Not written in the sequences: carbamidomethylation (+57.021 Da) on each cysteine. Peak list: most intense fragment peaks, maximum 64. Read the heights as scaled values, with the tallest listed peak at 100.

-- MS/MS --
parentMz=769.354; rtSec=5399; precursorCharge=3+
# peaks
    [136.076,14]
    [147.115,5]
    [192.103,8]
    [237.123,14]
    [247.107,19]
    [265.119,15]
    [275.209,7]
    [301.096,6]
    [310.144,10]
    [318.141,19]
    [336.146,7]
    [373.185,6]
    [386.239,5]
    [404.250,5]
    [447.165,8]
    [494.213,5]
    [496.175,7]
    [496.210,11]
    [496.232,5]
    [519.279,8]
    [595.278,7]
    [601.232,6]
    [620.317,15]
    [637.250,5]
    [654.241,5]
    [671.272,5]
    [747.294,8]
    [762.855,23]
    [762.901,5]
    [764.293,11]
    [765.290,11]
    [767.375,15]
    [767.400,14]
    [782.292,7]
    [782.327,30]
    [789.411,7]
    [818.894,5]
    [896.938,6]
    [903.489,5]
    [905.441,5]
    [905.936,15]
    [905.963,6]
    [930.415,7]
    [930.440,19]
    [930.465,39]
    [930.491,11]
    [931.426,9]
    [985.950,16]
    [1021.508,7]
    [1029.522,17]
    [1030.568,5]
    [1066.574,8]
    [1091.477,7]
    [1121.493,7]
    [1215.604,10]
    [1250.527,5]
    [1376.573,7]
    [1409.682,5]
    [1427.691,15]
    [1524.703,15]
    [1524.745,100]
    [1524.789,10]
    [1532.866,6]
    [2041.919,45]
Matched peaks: 147.115 y1 +K; 275.209 y2 +K; 404.250 y3 +E; 519.279 y4 +D; 620.317 y5 +T; 767.400 y6 +F; 930.465 y7 +Y; 1029.522 y8 +V; 1215.604 y9 +W; 1427.691 y11 +PD; 1524.745 y12 +P; 905.936 y15^2 +GTQ; 985.950 y16^2 +C; 2041.919 y17 +A; 265.119 b2 +YT; 782.327 b7; 1376.573 b12; 386.239 y3-H2O; 1409.682 y11-H2O; 896.938 y15-H2O^2; 247.107 b2-H2O; 318.141 b3-H2O; 764.293 b7-H2O; 765.290 b7-NH3; 237.123 a2; 447.165 internal CGTQ; 136.076 imm. Y
Match: YTACGTQPPDWVYFTDEKK (99%)
Mods: only the fixed ones
Theoretical neutral mass: 2305.0361 Da
Intensity explained: 62%
Backbone bonds with an ion: 14 of 18
Taxon: Fasciola hepatica

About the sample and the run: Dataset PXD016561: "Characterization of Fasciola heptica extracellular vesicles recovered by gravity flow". The sample under study is from Fasciola hepatica. enzyme=trypsin.